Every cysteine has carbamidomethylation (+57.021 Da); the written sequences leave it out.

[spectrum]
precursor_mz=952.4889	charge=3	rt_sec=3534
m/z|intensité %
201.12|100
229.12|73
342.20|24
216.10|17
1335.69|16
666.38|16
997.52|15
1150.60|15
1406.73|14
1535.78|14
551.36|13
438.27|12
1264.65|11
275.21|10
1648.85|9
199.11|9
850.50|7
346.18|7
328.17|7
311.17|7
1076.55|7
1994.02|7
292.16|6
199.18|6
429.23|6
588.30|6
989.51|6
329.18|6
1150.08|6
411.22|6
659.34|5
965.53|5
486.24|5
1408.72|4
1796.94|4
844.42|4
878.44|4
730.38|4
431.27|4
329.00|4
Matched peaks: 275.21 -> y2 +KK; 438.27 -> y3 +Y; 551.36 -> y4 +I; 666.38 -> y5 +D; 850.50 -> y7 +AI; 965.53 -> y8 +D; 1150.60 -> y10 +GQ; 1264.65 -> y11 +N; 1335.69 -> y12 +A; 1406.73 -> y13 +A; 1535.78 -> y14 +E; 1648.85 -> y15 +L; 1994.02 -> y18 +PTF; 997.52 -> y18++; 1076.55 -> y20++ +GT; 1150.08 -> y21++ +F; 229.12 -> b2 +DI; 342.20 -> b3 +L; 429.23 -> b4 +S; 659.34 -> y12-H2O++; 411.22 -> b4-H2O; 844.42 -> b8-H2O; 201.12 -> a2; 199.11 -> internal-TP; 216.10 -> internal-SQ; 292.16 -> internal-YK; 311.17 -> internal-LSQ-H2O; 328.17 -> internal-PTF-H2O; 329.18 -> internal-LSQ; 346.18 -> internal-PTF; 588.30 -> internal-PTFLE
Interpretation: DILSQFGTPTFLEAANGQDAIDIYKK - 99%
Modified residues: none
Error: +2.1 ppm
Share of listed intensity explained: 92%
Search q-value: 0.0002

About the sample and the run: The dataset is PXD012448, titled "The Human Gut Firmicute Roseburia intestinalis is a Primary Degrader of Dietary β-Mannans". Source organism: Roseburia intestinalis L1-82. Sample conditions: strain: L1-82; genome: PRJNA30005; medium: YCFA with 0.5% acetylated galactoglucomannan; time: mid-exponential phase. Proteins were digested with trypsin. Instrument: Q Exactive; fragmentation: HCD.